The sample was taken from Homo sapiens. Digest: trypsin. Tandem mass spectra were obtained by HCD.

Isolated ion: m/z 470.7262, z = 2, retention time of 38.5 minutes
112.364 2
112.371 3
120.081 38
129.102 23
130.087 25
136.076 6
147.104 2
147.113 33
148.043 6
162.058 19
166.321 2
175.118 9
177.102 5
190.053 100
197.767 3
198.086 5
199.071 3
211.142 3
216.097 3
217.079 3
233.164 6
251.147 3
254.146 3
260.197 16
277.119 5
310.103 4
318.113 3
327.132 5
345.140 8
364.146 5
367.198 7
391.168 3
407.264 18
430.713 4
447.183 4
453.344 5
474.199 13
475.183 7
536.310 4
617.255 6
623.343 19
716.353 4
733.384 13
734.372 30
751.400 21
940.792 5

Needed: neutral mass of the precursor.
Result 939.438 Da; calc: (m/z − 1.00728) × 2.

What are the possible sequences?
(+42.01)-M(+15.99)QSEFIK
ID confidence: 0.99
Alternative assignments: none found

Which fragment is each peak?
147.113 -> y1, 260.197 -> y2, 407.264 -> y3, 536.310 -> y4, 623.343 -> y5, 751.400 -> y6, 190.053 -> b1, 318.113 -> b2, 129.102 -> y1-H2O, 130.087 -> y1-NH3, 733.384 -> y6-H2O, 734.372 -> y6-NH3, 367.198 -> y6-H2O²⁺, 617.255 -> b5-CH4SO, 162.058 -> a1, 198.086 -> internal QS-H2O, 216.097 -> internal QS, 277.119 -> internal EF, 327.132 -> internal QSE-H2O, 345.140 -> internal QSE, 120.081 -> imm(F)

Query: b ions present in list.
b1 and b2.

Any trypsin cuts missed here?
It has none.

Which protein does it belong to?
Protein kintoun (DNAAF2, Q9NVR5), residues 750 to 756.

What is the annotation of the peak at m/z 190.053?
Identity of m/z 190.053: b1 - the first residue (M), charge 1+.